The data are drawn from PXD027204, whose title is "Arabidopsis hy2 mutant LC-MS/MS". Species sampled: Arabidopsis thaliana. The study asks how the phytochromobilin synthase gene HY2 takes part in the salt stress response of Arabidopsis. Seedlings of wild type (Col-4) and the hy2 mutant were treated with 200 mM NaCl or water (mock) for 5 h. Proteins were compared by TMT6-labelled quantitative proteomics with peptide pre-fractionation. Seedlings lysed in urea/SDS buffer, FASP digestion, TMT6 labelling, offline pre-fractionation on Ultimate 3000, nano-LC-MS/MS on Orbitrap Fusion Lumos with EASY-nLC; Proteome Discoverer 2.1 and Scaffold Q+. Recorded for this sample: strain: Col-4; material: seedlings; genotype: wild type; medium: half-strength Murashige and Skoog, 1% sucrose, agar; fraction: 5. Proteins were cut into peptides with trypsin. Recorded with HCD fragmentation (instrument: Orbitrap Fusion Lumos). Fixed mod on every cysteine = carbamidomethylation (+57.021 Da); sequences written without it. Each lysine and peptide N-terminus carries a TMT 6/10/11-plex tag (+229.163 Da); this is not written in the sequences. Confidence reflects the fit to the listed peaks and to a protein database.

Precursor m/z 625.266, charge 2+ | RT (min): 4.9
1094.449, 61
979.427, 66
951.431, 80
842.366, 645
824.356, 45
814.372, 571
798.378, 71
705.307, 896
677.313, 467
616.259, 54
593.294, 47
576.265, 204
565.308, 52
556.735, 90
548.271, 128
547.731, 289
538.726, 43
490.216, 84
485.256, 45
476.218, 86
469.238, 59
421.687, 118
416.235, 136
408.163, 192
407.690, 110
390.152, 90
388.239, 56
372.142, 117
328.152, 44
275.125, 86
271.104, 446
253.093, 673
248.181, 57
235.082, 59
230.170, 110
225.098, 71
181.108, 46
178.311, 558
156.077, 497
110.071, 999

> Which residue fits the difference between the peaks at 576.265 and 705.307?
The match is glutamate (E): gap 129.042, residue mass 129.043.

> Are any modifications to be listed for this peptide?
No, none to report.

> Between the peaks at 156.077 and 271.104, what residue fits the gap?
A gap of 115.027 fits aspartate (D), residue mass 115.027.

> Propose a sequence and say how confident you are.
  GECEHHDH	almost certain

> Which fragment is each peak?
110.07,immonium H
705.31,b4+
253.09,y2-H2O+
842.37,b5+
814.37,a5+
156.08,y1+
677.31,a4+
271.10,y2+
547.73,b7++
576.27,b3+
408.16,y3+
416.24,b2+
548.27,a3+
421.69,b5++
230.17,intact tag
390.15,y3-H2O+
275.13,internal HH
490.22,b6++
951.43,a6+
979.43,b6+
1094.45,b7+
388.24,a2+
616.26,parent-H2O++
824.36,b5-H2O+
538.73,b7-H2O++

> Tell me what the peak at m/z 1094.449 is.
The ion b7+ gives the peak at m/z 1094.449; it corresponds to the first 7 residues (GECEHHD), charge 1+.

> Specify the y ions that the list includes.
y1, y2 and y3.

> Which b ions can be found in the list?
b2, b3, b4, b5, b6 and b7.